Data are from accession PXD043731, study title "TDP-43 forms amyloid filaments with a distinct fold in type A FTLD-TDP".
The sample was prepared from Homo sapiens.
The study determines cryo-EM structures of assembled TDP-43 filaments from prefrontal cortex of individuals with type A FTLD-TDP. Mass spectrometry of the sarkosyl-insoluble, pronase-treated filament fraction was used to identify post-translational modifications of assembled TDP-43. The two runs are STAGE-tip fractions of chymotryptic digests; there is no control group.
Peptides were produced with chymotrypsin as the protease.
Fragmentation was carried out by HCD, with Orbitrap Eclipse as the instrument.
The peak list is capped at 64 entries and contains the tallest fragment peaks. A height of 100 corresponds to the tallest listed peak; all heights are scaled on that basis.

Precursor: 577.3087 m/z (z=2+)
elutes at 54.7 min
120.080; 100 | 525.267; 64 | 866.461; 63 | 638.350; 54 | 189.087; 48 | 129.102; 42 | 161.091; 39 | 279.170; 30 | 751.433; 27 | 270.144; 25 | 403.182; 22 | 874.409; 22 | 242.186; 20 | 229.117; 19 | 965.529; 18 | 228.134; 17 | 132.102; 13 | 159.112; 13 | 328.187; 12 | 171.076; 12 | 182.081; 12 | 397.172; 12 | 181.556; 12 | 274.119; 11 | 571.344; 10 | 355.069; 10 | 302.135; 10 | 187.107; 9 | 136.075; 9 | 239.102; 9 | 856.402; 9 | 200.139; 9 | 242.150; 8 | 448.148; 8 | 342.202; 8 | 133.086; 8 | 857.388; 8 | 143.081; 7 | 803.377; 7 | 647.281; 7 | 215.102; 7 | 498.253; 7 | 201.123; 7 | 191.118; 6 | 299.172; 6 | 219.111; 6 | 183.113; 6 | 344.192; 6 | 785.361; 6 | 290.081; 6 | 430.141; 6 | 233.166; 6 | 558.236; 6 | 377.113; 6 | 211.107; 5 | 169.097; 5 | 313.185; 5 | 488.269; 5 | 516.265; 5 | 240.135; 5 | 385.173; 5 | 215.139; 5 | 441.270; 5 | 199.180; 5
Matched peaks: [(182.081, "y1+ +Y"), (239.102, "y2+ +G"), (397.172, "y4+ +TG"), (525.267, "y5+ +K"), (638.350, "y6+ +I"), (751.433, "y7+ +I"), (866.461, "y8+ +D"), (965.529, "y9+ +V"), (189.087, "b2+ +TS"), (403.182, "b4+ +VD"), (516.265, "b5+ +I"), (171.076, "b2-H2O+"), (270.144, "b3-H2O+"), (385.173, "b4-H2O+"), (498.253, "b5-H2O+"), (161.091, "a2+"), (488.269, "a5+"), (159.112, "int SV-CO"), (169.097, "int SV-H2O"), (187.107, "int SV"), (201.123, "int DI-CO"), (215.102, "int VD"), (229.117, "int DI"), (242.186, "int IK"), (302.135, "int SVD"), (328.187, "int VDI"), (342.202, "int DII"), (344.192, "int KTGG"), (441.270, "int VDII"), (136.075, "immonium Y")]
Assignment: TSVDIIKTGGY 0.99
Elemental formula: C51H84N12O18
Precursor error: +0.2 ppm
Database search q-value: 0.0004
Organism: Homo sapiens
Neutral mass: 1152.603 Da